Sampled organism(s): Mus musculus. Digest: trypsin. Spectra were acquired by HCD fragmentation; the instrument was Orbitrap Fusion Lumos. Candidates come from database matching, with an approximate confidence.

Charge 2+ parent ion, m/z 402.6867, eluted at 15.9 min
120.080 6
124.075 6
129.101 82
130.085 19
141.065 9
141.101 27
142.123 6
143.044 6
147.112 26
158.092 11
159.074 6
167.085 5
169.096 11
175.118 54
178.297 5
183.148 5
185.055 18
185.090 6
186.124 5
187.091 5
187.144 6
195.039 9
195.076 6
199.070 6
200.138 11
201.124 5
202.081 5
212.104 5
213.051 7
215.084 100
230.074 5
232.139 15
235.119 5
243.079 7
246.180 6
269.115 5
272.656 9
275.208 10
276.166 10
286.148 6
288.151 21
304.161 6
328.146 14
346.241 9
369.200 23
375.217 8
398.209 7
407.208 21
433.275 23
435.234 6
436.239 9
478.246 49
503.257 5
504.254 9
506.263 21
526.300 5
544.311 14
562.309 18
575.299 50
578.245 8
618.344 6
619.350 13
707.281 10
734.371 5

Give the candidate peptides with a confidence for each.
DNPAMTR
Confidence in the match: very high, 98%

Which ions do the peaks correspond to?
y1-NH3 at 158.092; y1 at 175.118; a2 at 202.081; b2-NH3 at 213.051; b2 at 230.074; y2 at 276.166; y5²⁺ at 288.151; y3 at 407.208; y4 at 478.246; y5 at 575.299

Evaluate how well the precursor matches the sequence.
Theoretical m/z = 402.6871, thus error = -0.9 ppm.